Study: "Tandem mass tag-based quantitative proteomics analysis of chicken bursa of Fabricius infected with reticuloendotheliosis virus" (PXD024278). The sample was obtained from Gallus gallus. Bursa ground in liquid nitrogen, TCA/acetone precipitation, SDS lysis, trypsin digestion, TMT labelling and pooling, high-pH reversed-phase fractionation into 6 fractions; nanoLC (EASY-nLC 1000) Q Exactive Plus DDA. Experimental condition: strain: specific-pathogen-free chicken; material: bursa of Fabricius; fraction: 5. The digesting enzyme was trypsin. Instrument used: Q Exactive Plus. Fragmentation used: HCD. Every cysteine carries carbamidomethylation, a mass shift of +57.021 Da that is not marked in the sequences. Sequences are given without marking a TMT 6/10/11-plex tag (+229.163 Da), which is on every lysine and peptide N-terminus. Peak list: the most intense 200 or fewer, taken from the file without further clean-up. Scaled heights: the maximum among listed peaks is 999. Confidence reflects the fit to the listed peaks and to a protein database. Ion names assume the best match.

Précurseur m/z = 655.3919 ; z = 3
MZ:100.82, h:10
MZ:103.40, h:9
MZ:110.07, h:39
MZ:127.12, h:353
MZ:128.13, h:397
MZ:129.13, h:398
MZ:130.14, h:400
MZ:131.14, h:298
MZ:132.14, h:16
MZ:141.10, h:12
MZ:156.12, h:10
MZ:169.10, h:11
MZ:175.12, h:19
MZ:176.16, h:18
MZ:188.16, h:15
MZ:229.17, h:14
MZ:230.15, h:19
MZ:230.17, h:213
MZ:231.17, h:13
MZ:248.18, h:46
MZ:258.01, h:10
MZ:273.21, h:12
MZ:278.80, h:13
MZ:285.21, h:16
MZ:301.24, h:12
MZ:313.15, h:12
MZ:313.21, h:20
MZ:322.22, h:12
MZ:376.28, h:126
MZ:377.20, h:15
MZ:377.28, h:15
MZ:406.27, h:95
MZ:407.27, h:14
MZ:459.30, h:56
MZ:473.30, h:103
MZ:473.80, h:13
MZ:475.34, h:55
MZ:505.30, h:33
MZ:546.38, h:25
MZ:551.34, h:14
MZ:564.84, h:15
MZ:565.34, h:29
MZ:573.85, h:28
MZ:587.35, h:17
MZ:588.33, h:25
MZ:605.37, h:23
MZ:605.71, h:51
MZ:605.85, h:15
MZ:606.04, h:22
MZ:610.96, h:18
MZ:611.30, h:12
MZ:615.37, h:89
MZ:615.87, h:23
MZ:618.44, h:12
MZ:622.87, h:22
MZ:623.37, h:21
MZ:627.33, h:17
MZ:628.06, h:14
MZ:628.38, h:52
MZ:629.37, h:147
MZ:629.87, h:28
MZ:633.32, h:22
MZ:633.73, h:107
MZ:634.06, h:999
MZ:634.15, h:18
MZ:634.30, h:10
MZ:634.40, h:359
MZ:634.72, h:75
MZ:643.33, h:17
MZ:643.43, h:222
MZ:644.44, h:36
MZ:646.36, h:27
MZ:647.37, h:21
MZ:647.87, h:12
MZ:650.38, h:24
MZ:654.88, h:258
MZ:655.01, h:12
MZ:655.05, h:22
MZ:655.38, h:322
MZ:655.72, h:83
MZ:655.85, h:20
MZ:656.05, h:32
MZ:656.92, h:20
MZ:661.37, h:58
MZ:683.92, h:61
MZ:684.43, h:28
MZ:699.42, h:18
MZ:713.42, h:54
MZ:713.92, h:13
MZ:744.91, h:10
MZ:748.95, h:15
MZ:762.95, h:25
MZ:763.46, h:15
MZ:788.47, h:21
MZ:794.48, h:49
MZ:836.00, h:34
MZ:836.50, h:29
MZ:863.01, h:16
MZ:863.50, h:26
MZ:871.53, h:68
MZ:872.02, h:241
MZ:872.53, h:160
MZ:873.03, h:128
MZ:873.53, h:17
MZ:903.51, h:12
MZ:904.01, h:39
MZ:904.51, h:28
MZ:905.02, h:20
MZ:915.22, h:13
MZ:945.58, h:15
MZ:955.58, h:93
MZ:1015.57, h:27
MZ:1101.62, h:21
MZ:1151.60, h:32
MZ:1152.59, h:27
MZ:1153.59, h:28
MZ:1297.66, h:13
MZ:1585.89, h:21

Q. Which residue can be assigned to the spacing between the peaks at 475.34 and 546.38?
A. The distance between the peaks is 71.04, which fits the residue mass of alanine (A), 71.04.

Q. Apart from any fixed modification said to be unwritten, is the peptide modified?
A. Yes. Mods: oxidation on M1.

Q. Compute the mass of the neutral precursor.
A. With 1.00728 as the proton mass, (m/z − 1.00728) × 3 = 1963.154 Da.

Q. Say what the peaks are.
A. 376.28 = y1 +K; 475.34 = y2 +V; 546.38 = y3 +A; 643.43 = y4 +P; 322.22 = y4 2+; 955.58 = y7 +PSQ; 794.48 = y10 2+ +FQK; 377.20 = b1 +M[Oxidation]; 505.30 = b4 2+ +FQK; 661.37 = b7 2+ +PSQ; 588.33 = b6-H2O 2+; 634.06 = precursor-CH4SO 3+; 230.17 = intact tag; 127.12 = reporter ion; 128.13 = reporter ion; 129.13 = reporter ion; 130.14 = reporter ion; 131.14 = reporter ion; 132.14 = reporter ion M+1; 231.17 = intact tag M+1; 377.28 = y1 M+1; 644.44 = y4 M+1

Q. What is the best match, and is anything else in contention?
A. M[Oxidation]FQKPSQPAVK - confident, 99%

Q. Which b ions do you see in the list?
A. b1, b4 and b7.

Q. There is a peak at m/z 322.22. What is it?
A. You are looking at y4 2+ at m/z 322.22, which corresponds to the last 4 residues (PAVK), charge 2+.